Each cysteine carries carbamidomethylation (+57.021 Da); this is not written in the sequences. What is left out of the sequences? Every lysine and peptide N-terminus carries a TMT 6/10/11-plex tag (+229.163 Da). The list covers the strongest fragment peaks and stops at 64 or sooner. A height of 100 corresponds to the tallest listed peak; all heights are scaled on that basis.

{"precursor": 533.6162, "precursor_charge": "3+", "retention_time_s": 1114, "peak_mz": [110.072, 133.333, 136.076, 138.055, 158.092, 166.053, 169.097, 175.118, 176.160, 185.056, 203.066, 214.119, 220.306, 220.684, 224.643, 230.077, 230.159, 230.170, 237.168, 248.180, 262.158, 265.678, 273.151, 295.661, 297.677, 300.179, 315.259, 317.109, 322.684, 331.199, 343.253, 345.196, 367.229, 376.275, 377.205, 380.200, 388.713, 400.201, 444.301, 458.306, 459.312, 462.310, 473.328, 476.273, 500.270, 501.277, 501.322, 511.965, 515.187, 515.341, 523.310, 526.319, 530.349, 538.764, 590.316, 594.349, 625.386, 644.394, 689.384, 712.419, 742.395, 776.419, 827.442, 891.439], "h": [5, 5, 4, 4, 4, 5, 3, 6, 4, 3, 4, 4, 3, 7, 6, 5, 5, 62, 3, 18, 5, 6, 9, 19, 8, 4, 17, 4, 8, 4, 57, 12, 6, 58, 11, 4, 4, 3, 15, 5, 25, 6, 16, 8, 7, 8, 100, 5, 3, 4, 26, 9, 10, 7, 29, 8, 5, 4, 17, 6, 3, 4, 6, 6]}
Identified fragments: {"230.170": "intact tag", "376.275": "y1", "590.316": "b3", "523.310": "y2", "459.312": "y2-CH4SO", "689.384": "b4", "377.205": "b1", "530.349": "y3-CH4SO", "526.319": "b3-CH4SO", "297.677": "y3^2+", "594.349": "y3", "476.273": "b2", "891.439": "b6", "265.678": "y3-CH4SO^2+", "712.419": "b5-CH4SO", "827.442": "b6-CH4SO", "230.159": "y2-CH4SO^2+", "625.386": "b4-CH4SO", "262.158": "y2^2+", "644.394": "y4-CH4SO", "776.419": "b5", "317.109": "int. SDN"}
Top hit: M(+15.99)VNVSDNAM(+15.99)K, probability 99%
Monoisotopic mass: 1597.8210 Da | Protein: Adhesin (DQK91_06585, A0A6P1ZI98) | Organism: Oceanidesulfovibrio marinus | Measured neutral mass: 1597.827 Da | Residues whose order the peaks leave open: none

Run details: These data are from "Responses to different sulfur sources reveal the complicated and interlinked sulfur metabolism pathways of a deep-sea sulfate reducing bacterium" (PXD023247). The material is from Oceanidesulfovibrio marinus. Conditions of this sample: run type: fraction series; strain: CS1; material: cells. The peptides come from proteins digested with trypsin. Measured on Q Exactive Plus (HCD).